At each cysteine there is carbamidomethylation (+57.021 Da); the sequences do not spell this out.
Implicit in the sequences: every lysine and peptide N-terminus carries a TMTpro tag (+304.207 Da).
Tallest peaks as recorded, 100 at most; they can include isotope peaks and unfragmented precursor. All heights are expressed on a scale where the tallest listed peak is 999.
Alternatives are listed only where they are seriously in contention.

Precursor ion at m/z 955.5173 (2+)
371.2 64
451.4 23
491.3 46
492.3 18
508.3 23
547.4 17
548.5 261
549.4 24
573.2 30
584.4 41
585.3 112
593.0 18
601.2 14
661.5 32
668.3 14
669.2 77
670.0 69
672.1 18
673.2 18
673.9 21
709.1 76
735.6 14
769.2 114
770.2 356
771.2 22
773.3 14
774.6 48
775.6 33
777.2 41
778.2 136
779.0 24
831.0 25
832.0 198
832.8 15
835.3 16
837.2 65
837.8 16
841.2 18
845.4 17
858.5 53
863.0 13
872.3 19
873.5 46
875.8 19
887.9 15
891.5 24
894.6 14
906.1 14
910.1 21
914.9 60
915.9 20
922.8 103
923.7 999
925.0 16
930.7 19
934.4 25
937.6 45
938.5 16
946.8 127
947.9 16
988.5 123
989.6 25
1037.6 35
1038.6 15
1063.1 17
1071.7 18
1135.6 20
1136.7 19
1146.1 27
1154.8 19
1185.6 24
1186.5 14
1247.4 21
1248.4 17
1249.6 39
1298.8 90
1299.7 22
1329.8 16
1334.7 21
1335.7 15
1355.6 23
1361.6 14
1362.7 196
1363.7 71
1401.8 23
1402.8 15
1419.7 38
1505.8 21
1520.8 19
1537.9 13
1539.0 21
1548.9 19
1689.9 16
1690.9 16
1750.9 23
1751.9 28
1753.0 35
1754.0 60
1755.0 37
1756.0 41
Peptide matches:
* GEGPEVDM[Oxidation]NLPK, near certain
Modifications: oxidation on M8
Formula: C70[13C]14H138N16[15N]4O27S
Calculated mass: 1909.0112 Da
Bond coverage: 8 of 11
Protein match: Neuroblast differentiation-associated protein AHNAK (AHNAK, Q09666)
Protein positions: 1525-1536
Organism: Homo sapiens
Marked peaks:
- y2, 548.5
- b10 or y9, 1362.7
- prec-H2O++, 946.8
- b7, 988.5
- b5, 774.6
- b6, 873.5
- b2, 491.3
- b9, 1249.6
- y10, 1419.7
- y6, 1037.6
- y3, 661.5
- b7 isotope, 989.6
- y2 isotope, 549.4
- y1, 451.4
- y10-H2O, 1401.8
- a10, 1334.7
- b8, 1135.6
- b2 isotope, 492.3
- y6 isotope, 1038.6

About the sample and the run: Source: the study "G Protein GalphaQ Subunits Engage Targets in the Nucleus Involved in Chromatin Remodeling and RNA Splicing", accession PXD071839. Sample origin: Homo sapiens. Recorded for this sample: strain: HEK293A; material: cells; extract: streptavidin pulldown of biotinylated proteins; multiplexed conditions: Galphaq(Q209L)-TurboID, Galphaq(wild type)-TurboID, TurboID-CaaX control. Proteins were cut into peptides with trypsin. Data were collected with CID fragmentation on Orbitrap Fusion. Expect fragment mass errors of up to 0.5 m/z.